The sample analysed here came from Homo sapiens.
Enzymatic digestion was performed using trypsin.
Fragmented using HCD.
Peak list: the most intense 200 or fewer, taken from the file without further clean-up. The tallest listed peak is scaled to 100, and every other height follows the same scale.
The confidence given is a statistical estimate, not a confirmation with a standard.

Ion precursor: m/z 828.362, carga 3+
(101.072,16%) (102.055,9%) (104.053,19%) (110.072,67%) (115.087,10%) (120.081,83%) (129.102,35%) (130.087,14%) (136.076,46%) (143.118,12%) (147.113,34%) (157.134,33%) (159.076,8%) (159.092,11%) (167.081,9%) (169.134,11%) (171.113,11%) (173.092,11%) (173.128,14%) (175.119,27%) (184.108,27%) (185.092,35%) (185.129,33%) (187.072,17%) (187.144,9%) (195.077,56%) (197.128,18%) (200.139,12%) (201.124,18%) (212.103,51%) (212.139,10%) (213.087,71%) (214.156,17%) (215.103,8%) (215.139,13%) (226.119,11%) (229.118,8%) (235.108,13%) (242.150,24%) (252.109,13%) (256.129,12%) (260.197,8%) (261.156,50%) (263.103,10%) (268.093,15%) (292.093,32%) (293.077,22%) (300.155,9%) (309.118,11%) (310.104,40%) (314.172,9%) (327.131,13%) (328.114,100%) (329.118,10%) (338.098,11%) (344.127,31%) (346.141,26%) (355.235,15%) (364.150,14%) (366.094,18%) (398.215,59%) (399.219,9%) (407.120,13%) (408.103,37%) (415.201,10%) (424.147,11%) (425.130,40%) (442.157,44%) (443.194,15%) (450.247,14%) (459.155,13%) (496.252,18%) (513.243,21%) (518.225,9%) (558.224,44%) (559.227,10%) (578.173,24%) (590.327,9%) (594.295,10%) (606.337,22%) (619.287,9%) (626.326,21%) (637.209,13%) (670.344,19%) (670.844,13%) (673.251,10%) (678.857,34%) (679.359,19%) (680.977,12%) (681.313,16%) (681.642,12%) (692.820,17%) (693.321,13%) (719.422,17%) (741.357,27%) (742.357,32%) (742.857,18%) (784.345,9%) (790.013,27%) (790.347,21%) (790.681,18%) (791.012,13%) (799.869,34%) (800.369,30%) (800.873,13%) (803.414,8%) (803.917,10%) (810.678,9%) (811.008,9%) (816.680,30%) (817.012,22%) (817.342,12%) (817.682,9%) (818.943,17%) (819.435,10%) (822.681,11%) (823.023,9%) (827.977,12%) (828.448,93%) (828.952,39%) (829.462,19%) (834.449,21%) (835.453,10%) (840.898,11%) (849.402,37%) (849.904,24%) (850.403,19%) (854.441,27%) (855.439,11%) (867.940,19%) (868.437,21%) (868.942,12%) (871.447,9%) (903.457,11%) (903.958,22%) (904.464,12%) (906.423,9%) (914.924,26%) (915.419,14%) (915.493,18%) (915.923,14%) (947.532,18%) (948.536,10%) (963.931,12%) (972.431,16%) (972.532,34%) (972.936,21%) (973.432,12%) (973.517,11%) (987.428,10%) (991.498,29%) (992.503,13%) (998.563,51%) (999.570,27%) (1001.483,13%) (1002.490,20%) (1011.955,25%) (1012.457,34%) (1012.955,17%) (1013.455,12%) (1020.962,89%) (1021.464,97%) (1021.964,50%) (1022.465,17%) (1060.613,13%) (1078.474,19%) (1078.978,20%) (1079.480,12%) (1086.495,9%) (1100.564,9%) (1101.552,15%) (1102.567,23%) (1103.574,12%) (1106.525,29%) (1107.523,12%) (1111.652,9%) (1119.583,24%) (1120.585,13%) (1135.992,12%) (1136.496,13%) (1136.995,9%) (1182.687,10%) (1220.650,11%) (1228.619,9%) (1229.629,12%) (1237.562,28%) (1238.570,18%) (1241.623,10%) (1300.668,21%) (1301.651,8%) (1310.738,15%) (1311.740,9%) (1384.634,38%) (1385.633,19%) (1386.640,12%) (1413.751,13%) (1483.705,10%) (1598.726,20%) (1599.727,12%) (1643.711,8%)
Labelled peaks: 147.113 = y(1) +K, 261.156 = y(2) +N, 398.215 = y(3) +H, 513.243 = y(4) +D, 626.326 = y(5) +I, 741.357 = y(6) +D, 854.441 = y(7) +L, 991.498 = y(8) +H, 496.252 = y(8)++, 1106.525 = y(9) +D, 1237.562 = y(10) +M, 619.287 = y(10)++, 1384.634 = y(11) +F, 692.820 = y(11)++, 1483.705 = y(12) +V, 742.357 = y(12)++, 1598.726 = y(13) +D, 799.869 = y(13)++, 849.402 = y(14)++ +V, 914.924 = y(15)++ +M, 972.431 = y(16)++ +D, 1020.962 = y(17)++ +P, 1078.474 = y(18)++ +D, 1135.992 = y(19)++ +D, 790.013 = y(20)+++ +P, 212.103 = b(2) +NP, 327.131 = b(3) +D, 442.157 = b(4) +D, 129.102 = y(1)-H2O, 130.087 = y(1)-NH3, 963.931 = y(16)-NH3++, 1011.955 = y(17)-H2O++, 1012.457 = y(17)-NH3++, 195.077 = b(2)-NH3, 309.118 = b(3)-H2O, 310.104 = b(3)-NH3, 424.147 = b(4)-H2O, 425.130 = b(4)-NH3, 637.209 = b(6)-NH3, 184.108 = a(2), 185.092 = int(PD-CO), 201.124 = int(LD-CO), 213.087 = int(PD), 215.103 = int(VD), 229.118 = int(LD), 252.109 = int(HN), 314.172 = int(VDV), 328.114 = int(PDD), 344.127 = int(PDM), 346.141 = int(DMV), 443.194 = int(PDMV), 459.155 = int(DPDM), 558.224 = int(PDMVD), 104.053 = imm M, 110.072 = imm H, 120.081 = imm F, 329.118 = int(PDD) iso1, 399.219 = y(3) iso1, 559.227 = int(PDMVD) iso1, 693.321 = y(11)++ iso1, 742.857 = y(12)++ iso1, 790.347 = y(20)+++ iso1, 790.681 = y(20)+++ iso2, 791.012 = y(20)+++ iso3, 800.369 = y(13)++ iso1, 800.873 = y(13)++ iso2, 849.904 = y(14)++ iso1, 850.403 = y(14)++ iso2, 855.439 = y(7) iso1, 915.419 = y(15)++ iso1, 915.923 = y(15)++ iso2, 972.936 = y(16)++ iso1, 973.432 = y(16)++ iso2, 992.503 = y(8) iso1, 1012.955 = y(17)-NH3++ iso1, 1013.455 = y(17)-NH3++ iso2, 1021.464 = y(17)++ iso1, 1021.964 = y(17)++ iso2, 1022.465 = y(17)++ iso3, 1078.978 = y(18)++ iso1, 1079.480 = y(18)++ iso2, 1107.523 = y(9) iso1, 1136.496 = y(19)++ iso1, 1136.995 = y(19)++ iso2, 1238.570 = y(10) iso1, 1385.633 = y(11) iso1, 1386.640 = y(11) iso2, 1599.727 = y(13) iso1
Peptide matches: {"NPDDPDMVDVFMDHLDIDHNK as its M+1 isotope": 0.90}
Modifications: none
Calculated monoisotopic mass: 2481.0577 Da
Share of listed intensity explained: 56%
Protein match: Filaggrin (FLG, P20930)
Location: 47-67
Order not fixed by the main ion series: none